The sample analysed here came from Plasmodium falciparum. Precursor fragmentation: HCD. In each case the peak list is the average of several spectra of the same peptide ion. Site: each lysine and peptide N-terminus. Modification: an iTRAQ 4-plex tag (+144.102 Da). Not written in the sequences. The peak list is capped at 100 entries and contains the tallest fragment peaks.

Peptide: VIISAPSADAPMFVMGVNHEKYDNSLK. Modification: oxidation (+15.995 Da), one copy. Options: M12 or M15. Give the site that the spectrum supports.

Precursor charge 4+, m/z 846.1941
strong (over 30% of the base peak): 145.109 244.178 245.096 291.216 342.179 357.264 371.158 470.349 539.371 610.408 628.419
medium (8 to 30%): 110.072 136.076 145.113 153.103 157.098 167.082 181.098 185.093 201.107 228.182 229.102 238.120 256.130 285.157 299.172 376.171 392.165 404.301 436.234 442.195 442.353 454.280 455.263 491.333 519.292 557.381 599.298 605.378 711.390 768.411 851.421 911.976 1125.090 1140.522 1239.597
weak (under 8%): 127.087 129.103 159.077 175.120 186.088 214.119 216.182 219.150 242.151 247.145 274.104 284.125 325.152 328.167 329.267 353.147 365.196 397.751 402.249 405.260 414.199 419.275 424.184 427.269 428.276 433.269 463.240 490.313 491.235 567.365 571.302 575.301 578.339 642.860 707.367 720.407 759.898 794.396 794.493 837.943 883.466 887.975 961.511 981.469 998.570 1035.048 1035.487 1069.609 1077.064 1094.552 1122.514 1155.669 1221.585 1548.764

The modification is assigned to M12: VIISAPSADAPM(+15.99)FVMGVNHEKYDNSLK. The fragment evidence, y13++ at 911.976, y14++ at 961.511 and y15++ at 1035.048, agrees with M12 but not with M15.

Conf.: secure, 98%
Matched peaks: 291.216 y1, 404.301 y2, 491.333 y3, 605.378 y4, 720.407 y5, 883.466 y6, 1155.669 y7, 578.339 y7++, 642.860 y8++, 711.390 y9++, 768.411 y10++, 911.976 y13++, 961.511 y14++, 1035.048 y15++, 244.178 b1, 357.264 b2, 470.349 b3, 557.381 b4, 628.419 b5, 998.570 b9, 1069.609 b10, 759.898 y10-NH3++, 837.943 y12-NH3++, 539.371 b4-H2O, 610.408 b5-H2O, 794.493 b7-H2O, 216.182 a1, 329.267 a2, 442.353 a3, 129.103 GV-CO internal, 157.098 GV internal, 159.077 SA internal, 167.082 PS-H2O internal, 185.093 PS internal, 214.119 VN internal, 219.150 FV-CO internal, 238.120 SAP-H2O internal, 245.096 PM(+15.99) internal, 247.145 FV internal, 256.130 SAP internal, 274.104 SAD internal, 284.125 DAP internal, 371.158 PSAD internal, 392.165 PM(+15.99)F internal, 402.249 EK internal, 442.195 PSADA internal, 491.235 PM(+15.99)FV internal, 110.072 imm. H, 136.076 imm. Y, 145.109 tag ion